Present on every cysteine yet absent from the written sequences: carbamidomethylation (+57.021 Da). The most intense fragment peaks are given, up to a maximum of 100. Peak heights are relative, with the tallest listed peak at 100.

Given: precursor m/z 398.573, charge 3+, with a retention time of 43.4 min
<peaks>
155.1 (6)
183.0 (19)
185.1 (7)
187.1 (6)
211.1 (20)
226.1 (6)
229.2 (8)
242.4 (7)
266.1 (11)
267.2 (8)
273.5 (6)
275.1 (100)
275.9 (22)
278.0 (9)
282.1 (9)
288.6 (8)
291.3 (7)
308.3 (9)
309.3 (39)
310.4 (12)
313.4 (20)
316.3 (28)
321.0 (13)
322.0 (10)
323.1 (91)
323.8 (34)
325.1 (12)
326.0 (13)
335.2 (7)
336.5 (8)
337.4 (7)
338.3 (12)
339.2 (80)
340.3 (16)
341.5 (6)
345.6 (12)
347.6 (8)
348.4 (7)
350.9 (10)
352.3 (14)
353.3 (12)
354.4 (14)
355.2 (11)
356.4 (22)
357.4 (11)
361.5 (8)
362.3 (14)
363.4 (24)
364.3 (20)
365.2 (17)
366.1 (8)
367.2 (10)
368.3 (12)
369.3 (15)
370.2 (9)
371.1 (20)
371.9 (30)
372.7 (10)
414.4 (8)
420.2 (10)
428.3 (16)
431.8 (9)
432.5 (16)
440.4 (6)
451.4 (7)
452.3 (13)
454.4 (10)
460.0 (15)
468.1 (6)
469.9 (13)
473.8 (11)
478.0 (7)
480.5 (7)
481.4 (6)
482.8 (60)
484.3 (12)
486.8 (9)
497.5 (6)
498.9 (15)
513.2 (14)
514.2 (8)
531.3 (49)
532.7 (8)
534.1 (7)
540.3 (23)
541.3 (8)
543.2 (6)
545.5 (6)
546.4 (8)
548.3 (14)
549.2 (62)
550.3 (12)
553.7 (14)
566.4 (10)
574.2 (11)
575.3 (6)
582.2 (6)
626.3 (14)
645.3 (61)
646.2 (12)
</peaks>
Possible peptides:
1. R[Label:13C(6)15N(4)]PGVPGAPLPGR[Label:13C(6)15N(4)] (99%)
Mods: a heavy SILAC label on R1 and a heavy SILAC label on R12
Molecular formula: C40[13C]12H88N10[15N]8O13
Monoisotopic mass: 1192.6944 Da
Matched intensity: 34%
Bonds covered: 5 of 11
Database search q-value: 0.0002
Protein: Disco-interacting protein 2 homolog B (DIP2B, Q9P265)
Protein positions: 683-694
Species: Homo sapiens
Order not fixed by the main ion series: R1-V4, P5-G6, L9-G11
Explained peaks: y1 (185.1) | y5^2+ (275.1) | b3 or y3-H2O (321.0) | b7^2+ (323.1) | y3 or y7^2+ (339.2) | b8^2+ (371.9) | b4 (420.2) | y4 (452.3) | y5-H2O (531.3) | y5 (549.2) | y5 isotope (550.3) | b6 (574.2) | b7 (645.3) | b7 isotope (646.2)

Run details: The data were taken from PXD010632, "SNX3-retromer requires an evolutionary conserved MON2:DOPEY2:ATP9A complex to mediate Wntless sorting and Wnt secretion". Sample from Homo sapiens. Digested with trypsin. The instrument in this experiment was LTQ Orbitrap Velos; ions were fragmented by CID. Low-resolution MS/MS; allow 0.5 m/z on fragment masses.